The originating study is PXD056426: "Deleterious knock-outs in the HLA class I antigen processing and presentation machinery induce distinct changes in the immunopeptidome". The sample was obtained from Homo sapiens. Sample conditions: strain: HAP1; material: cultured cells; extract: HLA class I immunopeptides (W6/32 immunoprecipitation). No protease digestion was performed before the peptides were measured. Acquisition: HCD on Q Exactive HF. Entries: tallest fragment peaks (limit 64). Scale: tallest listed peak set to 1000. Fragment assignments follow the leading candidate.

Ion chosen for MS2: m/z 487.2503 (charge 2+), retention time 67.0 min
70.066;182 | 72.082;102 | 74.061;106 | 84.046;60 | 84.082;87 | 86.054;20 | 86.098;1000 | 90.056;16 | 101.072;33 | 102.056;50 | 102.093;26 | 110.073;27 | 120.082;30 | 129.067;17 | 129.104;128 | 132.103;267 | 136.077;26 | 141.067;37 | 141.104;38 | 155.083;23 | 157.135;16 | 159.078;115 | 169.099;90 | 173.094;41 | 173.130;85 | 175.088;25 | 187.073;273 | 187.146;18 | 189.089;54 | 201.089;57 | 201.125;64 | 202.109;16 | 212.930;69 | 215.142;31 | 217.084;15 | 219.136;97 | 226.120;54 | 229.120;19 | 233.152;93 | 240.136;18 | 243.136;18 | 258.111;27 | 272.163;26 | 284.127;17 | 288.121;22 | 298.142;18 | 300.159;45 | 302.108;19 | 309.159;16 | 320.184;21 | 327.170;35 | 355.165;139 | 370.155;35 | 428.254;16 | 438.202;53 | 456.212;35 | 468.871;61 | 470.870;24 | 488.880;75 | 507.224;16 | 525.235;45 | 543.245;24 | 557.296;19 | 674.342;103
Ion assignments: 132.103 -> y1 +L, 219.136 -> y2 +S, 320.184 -> y3 +T, 674.342 -> y7, 187.073 -> b2 +GE, 300.159 -> b3 +I, 201.125 -> y2-H2O, 159.078 -> a2, 272.163 -> a3, 101.072 -> internal-AG-CO, 129.067 -> internal-AG, 141.104 -> internal-PA-CO, 169.099 -> internal-PA, 189.089 -> internal-TS, 215.142 -> internal-EI-CO, 226.120 -> internal-PAG, 243.136 -> internal-EI, 258.111 -> internal-AGE, 288.121 -> internal-GET, 355.165 -> internal-PAGE, 456.212 -> internal-PAGET, 543.245 -> internal-PAGETS, 70.066 -> immonium P, 74.061 -> immonium T, 84.046 -> immonium E-H2O, 86.098 -> immonium L/I, 102.056 -> immonium E
Best match: GEIPAGETSL (99%)
Mods: none
Intensity explained: 67%
Bonds covered: 5 of 9
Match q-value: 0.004
Protein's organism: Homo sapiens
Neutral mass: 972.486 Da